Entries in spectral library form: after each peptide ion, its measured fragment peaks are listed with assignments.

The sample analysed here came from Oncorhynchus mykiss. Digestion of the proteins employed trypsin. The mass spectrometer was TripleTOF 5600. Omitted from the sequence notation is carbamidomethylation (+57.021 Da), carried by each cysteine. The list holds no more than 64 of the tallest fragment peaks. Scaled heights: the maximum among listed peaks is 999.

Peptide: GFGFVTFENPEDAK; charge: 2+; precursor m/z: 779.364
201.127 ... 37 y2-NH3
205.097 ... 183 b2
207.109 ... 24
212.113 ... 37
216.109 ... 24
217.099 ... 36
218.153 ... 152 y2
231.144 ... 37
249.123 ... 36 internal TF
259.147 ... 98
262.119 ... 243 b3
279.150 ... 57
306.132 ... 48
307.143 ... 72
333.175 ... 110 y3
342.130 ... 196 internal PED
364.181 ... 73
381.191 ... 300 a4
406.209 ... 168
409.190 ... 195 b4
435.227 ... 73
456.178 ... 76
462.233 ... 84
463.232 ... 86
480.259 ... 121 a5
482.238 ... 49
492.212 ... 107 internal TFEN
508.263 ... 60 b5
509.259 ... 48
541.267 ... 48 y5-H2O
559.273 ... 623 y5
563.305 ... 37
591.291 ... 73 b6-H2O
609.319 ... 48
611.328 ... 36
621.227 ... 36
655.294 ... 48 y6-H2O
673.313 ... 305 y6
684.281 ... 25
732.284 ... 61
770.883 ... 36
784.356 ... 36 y7-H2O
802.350 ... 269 y7
813.341 ... 48
833.325 ... 45
834.375 ... 24
888.381 ... 25
949.433 ... 387 y8
1006.413 ... 36
1033.444 ... 49 y9-NH3
1050.473 ... 999 y9
1060.485 ... 25
1063.471 ... 24
1092.471 ... 24
1094.596 ... 24
1131.535 ... 37 y10-H2O
1132.515 ... 48 y10-NH3
1149.534 ... 588 y10
1231.496 ... 24
1296.573 ... 24
1296.670 ... 24
1353.596 ... 49
1353.683 ... 74
1863.704 ... 25
Estimated probability: 95%